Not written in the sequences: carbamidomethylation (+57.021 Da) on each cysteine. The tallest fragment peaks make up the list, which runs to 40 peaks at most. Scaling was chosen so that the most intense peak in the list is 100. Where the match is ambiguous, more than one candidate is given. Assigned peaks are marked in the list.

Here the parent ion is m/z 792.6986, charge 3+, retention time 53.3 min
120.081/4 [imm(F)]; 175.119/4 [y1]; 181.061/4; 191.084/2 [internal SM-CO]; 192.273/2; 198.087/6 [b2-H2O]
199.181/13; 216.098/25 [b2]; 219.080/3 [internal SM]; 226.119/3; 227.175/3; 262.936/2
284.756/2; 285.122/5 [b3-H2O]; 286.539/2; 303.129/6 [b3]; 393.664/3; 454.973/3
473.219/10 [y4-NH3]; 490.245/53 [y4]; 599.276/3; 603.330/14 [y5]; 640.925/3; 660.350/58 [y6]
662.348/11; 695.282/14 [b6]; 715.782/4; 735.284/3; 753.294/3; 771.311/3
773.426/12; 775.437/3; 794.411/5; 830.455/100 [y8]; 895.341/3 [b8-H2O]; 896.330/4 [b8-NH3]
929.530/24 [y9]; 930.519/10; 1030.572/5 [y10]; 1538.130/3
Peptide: SQSMNFSMMSTNTVGLGLPMSR
Estimated confidence: 99%
Could also be: -
PTMs: none
Calculated monoisotopic mass: 2375.0742 Da
Precursor mass error: -0.1 ppm
Intensity explained: 77%
Protein's organism: Homo sapiens
Measured neutral mass: 2375.074 Da
Order taken from the database: S1-Q2, M4-F6, S7-N12, G15-L16, P19-S21

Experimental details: The biological material was derived from Homo sapiens. Peptides were fragmented with HCD.